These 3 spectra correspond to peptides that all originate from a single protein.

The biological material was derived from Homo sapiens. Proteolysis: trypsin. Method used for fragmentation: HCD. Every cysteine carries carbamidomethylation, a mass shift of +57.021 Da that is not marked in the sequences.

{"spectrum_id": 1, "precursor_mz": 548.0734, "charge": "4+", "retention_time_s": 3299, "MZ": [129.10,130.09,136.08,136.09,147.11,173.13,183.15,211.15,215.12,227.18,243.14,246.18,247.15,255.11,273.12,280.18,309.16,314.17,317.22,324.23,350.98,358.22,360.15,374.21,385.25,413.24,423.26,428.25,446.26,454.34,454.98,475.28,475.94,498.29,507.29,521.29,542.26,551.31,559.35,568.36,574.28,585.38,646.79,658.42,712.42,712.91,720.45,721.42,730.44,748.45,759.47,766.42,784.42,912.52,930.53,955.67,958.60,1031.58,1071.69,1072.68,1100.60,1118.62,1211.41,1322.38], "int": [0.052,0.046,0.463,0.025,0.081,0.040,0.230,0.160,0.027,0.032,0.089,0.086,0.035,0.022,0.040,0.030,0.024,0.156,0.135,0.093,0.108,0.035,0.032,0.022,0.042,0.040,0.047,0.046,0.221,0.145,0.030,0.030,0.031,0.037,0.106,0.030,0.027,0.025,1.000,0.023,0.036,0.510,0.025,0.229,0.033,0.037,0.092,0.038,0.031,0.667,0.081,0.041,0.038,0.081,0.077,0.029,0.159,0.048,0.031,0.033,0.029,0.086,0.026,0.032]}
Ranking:
  KVLLMYPILSTGNTVIEAVK (confidence 99%)
Peaks accounted for: 147.11: y1; 246.18: y2; 317.22: y3; 446.26: y4; 559.35: y5; 280.18: y5++; 658.42: y6; 759.47: y7; 930.53: y9; 1031.58: y10; 1118.62: y11; 721.42: y14++; 454.34: b4; 585.38: b5; 748.45: b6; 423.26: b7++; 958.60: b8; 129.10: y1-H2O; 130.09: y1-NH3; 428.25: y4-H2O; 215.12: y4-NH3++; 912.52: y9-H2O; 507.29: y10-H2O++; 1100.60: y11-H2O; 712.42: y14-H2O++; 712.91: y14-NH3++; 211.15: b2-NH3; 324.23: b3-NH3; 568.36: b5-NH3; 730.44: b6-H2O; 720.45: a6; 227.18: internal-LL; 243.14: internal-IE; 255.11: internal-TGN-H2O; 273.12: internal-TGN; 314.17: internal-IEA; 358.22: internal-LLM; 360.15: internal-STGN; 374.21: internal-YPI; 413.24: internal-VIEA; 521.29: internal-LLMY; 136.08: immonium Y

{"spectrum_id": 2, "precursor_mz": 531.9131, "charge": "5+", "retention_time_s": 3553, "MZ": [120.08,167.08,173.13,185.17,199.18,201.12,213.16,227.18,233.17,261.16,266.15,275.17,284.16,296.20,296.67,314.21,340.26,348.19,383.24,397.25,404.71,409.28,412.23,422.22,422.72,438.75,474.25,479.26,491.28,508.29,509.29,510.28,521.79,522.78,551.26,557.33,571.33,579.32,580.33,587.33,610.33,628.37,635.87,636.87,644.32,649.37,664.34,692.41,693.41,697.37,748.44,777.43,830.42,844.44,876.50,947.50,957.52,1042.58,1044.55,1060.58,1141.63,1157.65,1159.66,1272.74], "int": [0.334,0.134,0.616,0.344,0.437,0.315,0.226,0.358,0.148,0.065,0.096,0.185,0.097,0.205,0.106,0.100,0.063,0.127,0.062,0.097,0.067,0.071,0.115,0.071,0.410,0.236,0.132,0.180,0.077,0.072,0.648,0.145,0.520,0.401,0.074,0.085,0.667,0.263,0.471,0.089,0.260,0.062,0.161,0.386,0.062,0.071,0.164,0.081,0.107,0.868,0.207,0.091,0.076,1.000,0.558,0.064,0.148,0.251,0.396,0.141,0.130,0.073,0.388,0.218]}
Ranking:
  VLIEHGVQPSVIILLSLFSTPHGAK (confidence 99%)
Peaks accounted for: 275.17: y3; 412.23: y4; 509.29: y5; 610.33: y6; 697.37: y7; 844.44: y8; 422.72: y8++; 957.52: y9; 479.26: y9++; 1044.55: y10; 522.78: y10++; 1157.65: y11; 579.32: y11++; 635.87: y12++; 692.41: y13++; 777.43: y22+++; 213.16: b2; 649.37: b6; 748.44: b7; 876.50: b8; 438.75: b8++; 1060.58: b10; 1159.66: b11; 580.33: b11++; 1272.74: b12; 636.87: b12++; 693.41: b13++; 201.12: y2-NH3; 296.67: y6-H2O++; 1042.58: b10-H2O; 521.79: b10-H2O++; 1141.63: b11-H2O; 571.33: b11-H2O++; 185.17: a2; 199.18: internal-LI-CO; 227.18: internal-LI; 233.17: internal-LF-CO; 261.16: internal-LF; 266.15: internal-PSV-H2O; 284.16: internal-PSV; 296.20: internal-LLS-H2O; 314.21: internal-LLS; 340.26: internal-IIL; 348.19: internal-SLF; 397.25: internal-PSVI; 422.22: internal-HGVQ; 120.08: immonium F

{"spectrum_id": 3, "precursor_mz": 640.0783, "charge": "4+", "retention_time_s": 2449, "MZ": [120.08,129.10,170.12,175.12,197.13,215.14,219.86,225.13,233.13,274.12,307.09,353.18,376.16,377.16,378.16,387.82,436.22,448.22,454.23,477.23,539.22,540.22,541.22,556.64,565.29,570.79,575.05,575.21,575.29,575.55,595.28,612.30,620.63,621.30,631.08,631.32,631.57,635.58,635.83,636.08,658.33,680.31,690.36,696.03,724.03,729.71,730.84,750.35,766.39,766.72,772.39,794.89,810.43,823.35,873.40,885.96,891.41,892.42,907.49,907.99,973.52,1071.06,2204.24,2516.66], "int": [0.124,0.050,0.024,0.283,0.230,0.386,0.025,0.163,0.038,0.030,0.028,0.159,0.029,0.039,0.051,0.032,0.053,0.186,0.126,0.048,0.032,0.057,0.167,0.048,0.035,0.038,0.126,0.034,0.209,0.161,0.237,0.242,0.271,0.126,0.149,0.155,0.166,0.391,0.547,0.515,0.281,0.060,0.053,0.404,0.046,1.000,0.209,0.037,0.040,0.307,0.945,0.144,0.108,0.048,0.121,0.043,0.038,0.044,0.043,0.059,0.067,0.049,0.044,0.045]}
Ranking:
  ELQTIIRDKTASRGDFMFSADR (confidence 99%)
Peaks accounted for: 175.12: y1; 448.22: y4; 595.28: y5; 873.40: y7; 680.31: y12++; 730.84: y13++; 794.89: y14++; 620.63: y16+++; 658.33: y17+++; 696.03: y18+++; 729.71: y19+++; 772.39: y20+++; 225.13: b2-H2O; 353.18: b3-H2O; 454.23: b4-H2O; 907.49: b16-H2O++; 215.14: a2; 635.58: precursor-H2O++++; 635.83: precursor-NH3++++; 120.08: immonium F; 636.08: precursor-NH3++++ isotope; 907.99: b16-H2O++ isotope

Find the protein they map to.
Uracil phosphoribosyltransferase homolog (UPRT, Q96BW1).

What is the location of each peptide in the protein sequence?
ELQTIIRDKTASRGDFMFSADR (121-142), KVLLMYPILSTGNTVIEAVK (233-252), VLIEHGVQPSVIILLSLFSTPHGAK (253-277).

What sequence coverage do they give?
Coverage by residue: 67 of 309 (22%).